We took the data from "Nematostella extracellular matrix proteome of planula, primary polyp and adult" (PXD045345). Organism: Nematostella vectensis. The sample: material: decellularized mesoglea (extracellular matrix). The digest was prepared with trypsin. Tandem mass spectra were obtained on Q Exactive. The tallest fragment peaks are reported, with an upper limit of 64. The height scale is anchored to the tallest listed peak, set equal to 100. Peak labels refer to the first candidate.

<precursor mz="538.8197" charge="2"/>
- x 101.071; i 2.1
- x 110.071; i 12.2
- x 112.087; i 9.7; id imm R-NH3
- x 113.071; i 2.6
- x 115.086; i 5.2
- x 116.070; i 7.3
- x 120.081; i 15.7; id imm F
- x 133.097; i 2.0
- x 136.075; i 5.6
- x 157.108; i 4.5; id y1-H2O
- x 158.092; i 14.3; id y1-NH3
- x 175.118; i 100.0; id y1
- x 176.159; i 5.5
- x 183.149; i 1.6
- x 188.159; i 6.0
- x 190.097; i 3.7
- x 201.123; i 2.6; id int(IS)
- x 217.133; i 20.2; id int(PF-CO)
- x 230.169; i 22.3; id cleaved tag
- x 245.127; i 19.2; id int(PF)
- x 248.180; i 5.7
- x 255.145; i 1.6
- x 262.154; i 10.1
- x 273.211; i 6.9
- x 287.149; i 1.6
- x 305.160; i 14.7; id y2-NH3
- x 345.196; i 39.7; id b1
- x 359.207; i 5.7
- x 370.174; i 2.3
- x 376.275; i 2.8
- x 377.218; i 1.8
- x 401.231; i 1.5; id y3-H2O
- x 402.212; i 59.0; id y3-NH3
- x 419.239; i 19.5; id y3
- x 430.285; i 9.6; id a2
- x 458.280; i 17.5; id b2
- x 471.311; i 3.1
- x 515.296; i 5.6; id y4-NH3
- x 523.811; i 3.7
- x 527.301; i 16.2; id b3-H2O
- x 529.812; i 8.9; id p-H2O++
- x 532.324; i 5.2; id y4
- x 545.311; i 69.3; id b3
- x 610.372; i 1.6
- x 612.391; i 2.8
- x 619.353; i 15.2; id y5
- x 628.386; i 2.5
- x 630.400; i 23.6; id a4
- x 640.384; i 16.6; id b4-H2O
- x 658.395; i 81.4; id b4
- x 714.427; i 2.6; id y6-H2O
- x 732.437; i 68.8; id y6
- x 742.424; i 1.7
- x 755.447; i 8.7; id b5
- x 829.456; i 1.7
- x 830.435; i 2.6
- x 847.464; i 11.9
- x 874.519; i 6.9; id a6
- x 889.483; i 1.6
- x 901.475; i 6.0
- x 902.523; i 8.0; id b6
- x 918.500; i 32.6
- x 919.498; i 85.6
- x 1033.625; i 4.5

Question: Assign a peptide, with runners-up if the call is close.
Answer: [TMT6plex]-DISLPFR [99%]

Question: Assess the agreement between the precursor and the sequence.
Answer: The mass error is +1.8 ppm, as the calculated m/z is 538.8187.

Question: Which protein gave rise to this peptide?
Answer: MHD domain-containing protein (NEMVEDRAFT_v1g102934, A7S370), residues 276 to 282.